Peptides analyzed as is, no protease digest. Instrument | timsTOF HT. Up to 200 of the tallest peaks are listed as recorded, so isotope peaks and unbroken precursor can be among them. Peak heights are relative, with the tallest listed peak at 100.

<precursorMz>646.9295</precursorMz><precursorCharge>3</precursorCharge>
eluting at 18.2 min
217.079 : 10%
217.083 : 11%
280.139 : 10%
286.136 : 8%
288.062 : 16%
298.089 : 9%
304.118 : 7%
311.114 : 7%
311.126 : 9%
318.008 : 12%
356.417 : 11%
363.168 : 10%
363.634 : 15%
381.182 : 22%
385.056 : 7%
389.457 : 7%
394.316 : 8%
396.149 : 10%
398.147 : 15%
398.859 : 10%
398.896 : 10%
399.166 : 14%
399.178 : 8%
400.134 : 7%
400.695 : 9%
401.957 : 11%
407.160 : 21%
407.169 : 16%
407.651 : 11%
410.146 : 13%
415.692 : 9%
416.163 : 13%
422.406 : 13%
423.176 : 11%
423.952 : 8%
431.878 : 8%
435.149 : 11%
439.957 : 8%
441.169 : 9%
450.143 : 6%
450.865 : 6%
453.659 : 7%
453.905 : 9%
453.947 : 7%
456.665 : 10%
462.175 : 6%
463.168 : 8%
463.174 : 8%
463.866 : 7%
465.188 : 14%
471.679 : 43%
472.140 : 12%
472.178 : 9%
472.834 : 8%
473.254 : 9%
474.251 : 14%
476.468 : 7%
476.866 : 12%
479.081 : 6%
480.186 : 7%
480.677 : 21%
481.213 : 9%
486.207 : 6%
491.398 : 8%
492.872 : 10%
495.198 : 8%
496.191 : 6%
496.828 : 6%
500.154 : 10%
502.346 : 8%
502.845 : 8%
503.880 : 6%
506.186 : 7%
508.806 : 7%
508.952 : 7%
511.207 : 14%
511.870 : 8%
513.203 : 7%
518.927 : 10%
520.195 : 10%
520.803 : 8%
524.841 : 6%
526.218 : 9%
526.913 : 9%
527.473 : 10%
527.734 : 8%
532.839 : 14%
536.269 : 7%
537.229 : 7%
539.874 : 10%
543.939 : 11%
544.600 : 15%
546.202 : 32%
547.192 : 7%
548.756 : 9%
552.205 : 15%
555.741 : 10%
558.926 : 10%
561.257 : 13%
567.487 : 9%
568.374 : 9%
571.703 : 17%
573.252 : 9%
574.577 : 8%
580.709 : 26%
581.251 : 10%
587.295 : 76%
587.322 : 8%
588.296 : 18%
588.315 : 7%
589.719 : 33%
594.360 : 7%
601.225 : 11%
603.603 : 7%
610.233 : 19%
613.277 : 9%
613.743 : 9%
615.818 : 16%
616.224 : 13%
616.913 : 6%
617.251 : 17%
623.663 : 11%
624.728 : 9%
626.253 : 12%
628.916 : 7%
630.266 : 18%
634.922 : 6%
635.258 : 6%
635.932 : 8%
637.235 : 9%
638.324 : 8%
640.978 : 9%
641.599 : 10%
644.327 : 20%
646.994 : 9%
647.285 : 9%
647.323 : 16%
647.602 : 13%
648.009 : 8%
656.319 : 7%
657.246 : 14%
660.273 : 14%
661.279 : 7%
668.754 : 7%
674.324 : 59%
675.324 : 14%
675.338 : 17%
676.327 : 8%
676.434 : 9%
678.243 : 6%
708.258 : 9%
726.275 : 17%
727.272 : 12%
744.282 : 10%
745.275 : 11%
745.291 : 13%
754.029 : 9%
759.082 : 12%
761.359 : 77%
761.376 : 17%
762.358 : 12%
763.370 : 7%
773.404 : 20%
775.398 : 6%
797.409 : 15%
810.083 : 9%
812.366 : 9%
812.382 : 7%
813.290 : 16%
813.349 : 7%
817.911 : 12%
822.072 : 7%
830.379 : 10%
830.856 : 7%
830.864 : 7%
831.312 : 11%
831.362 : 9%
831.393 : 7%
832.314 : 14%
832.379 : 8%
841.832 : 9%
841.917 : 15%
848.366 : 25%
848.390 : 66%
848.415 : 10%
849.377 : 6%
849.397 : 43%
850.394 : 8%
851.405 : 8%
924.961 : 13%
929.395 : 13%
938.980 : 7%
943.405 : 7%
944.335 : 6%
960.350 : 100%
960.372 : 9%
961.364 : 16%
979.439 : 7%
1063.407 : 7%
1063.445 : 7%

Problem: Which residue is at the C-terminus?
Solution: L/I = leucine or isoleucine.

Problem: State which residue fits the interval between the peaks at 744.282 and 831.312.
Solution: The residue matching the gap of 87.030 is serine (S), residue mass 87.032.

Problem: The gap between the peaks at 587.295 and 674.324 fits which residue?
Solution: Spacing 87.029 -> serine (S), residue mass 87.032.

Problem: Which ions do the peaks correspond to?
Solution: 217.083: int(ES), 363.634: b7-H2O^2+, 381.182: y8^2+, 396.149: b3, 399.178: int(GGHF), 407.160: b8-H2O^2+, 415.692: y9-H2O^2+, 416.163: b8^2+, 471.679: b9-H2O^2+, 472.178: b9-H2O^2+ isotope, 473.254: y4, 480.677: b9^2+, 481.213: y10-H2O^2+, 546.202: b10^2+, 552.205: b5-H2O, 580.709: b11-H2O^2+, 587.295: y6, 588.296: y6 isotope, 589.719: b11^2+, 656.319: y7-H2O, 657.246: b6, 674.324: y7, 675.324: y7 isotope, 676.327: y7 2nd isotope, 726.275: b7-H2O, 744.282: b7, 761.359: y8, 762.358: y8 isotope, 813.290: b8-H2O, 830.379: y9-H2O, 831.312: b8, 848.390: y9, 849.397: y9 isotope, 850.394: y9 2nd isotope, 851.405: y9 3rd isotope, 960.350: b9, 979.439: y10

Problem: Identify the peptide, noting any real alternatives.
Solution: {"HEESSSSSEMSSSGGHFGL": 0.99}